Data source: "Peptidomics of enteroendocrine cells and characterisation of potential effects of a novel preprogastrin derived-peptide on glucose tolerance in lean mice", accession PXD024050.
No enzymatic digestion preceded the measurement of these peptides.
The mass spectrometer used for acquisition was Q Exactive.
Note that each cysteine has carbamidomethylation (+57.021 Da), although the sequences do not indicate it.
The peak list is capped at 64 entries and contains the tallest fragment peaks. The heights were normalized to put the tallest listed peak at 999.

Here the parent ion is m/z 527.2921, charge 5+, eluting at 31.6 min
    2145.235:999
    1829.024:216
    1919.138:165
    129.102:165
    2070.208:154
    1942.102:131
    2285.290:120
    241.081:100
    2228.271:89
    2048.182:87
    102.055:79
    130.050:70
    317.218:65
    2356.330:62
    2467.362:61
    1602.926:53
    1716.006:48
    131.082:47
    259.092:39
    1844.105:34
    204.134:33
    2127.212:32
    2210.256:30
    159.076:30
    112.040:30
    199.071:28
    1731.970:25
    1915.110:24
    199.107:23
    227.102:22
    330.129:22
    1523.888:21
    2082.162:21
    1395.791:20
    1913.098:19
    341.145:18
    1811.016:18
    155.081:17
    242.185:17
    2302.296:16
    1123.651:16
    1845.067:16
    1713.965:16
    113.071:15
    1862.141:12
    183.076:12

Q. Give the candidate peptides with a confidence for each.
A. [Acetyl]-SEAGTPEGPIKKKRPPVKEEDLKG (high)

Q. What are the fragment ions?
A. 204.134 y2, 317.218 y3, 1395.791 y12, 1523.888 y13, 1919.138 y17, 2048.182 y18, 2145.235 y19, 1123.651 y20^2+, 130.050 b1, 259.092 b2, 330.129 b3, 1844.105 y16-H2O, 2127.212 y19-H2O, 2228.271 y20-H2O, 2285.290 y21-H2O, 2356.330 y22-H2O, 241.081 b2-H2O, 102.055 a1, 131.082 GT-CO internal, 155.081 GP internal, 159.076 GT internal, 199.107 TP internal, 227.102 PE internal, 242.185 IK internal

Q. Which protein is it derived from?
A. Musculoskeletal embryonic nuclear protein 1 (Mustn1, Q99JI1), residues 2 to 25.

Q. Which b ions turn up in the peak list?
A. b1, b2 and b3.